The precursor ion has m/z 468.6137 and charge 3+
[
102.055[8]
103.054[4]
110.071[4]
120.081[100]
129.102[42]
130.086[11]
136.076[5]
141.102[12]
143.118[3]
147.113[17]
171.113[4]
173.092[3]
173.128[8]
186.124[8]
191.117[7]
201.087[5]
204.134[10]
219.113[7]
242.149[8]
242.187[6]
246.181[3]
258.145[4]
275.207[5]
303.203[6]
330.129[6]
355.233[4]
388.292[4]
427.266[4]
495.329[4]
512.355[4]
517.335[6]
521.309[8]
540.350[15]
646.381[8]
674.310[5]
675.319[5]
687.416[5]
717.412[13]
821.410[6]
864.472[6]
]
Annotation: 147.113 y1, 275.207 y2, 388.292 y3, 517.335 y4, 646.381 y5, 717.412 y6, 864.472 y7, 186.124 b1, 427.266 b4, 540.350 b5, 687.416 b6, 129.102 y1-H2O, 130.086 y1-NH3, 141.102 b2-H2O++, 512.355 a5, 143.118 int LG-CO, 171.113 int LG, 173.092 int AE-CO, 191.117 int FA-CO, 201.087 int AE, 219.113 int FA, 242.149 int LGA, 242.187 int LK, 330.129 int AEE, 355.233 int LGAL, 102.055 imm(E), 120.081 imm(F)
Ranked matches:
* (cam)-KLGALFAEELKK - about even, 40%
* K(cam)LGALFAEELKK - less likely, 10%
Localization is not certain.
Measured neutral mass: 1402.819 Da

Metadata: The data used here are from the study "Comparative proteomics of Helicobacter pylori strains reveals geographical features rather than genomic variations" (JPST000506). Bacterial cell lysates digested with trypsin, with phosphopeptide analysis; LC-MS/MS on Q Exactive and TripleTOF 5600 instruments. Experimental condition: organism: Helicobacter pylori. Peptides were generated by digestion with trypsin.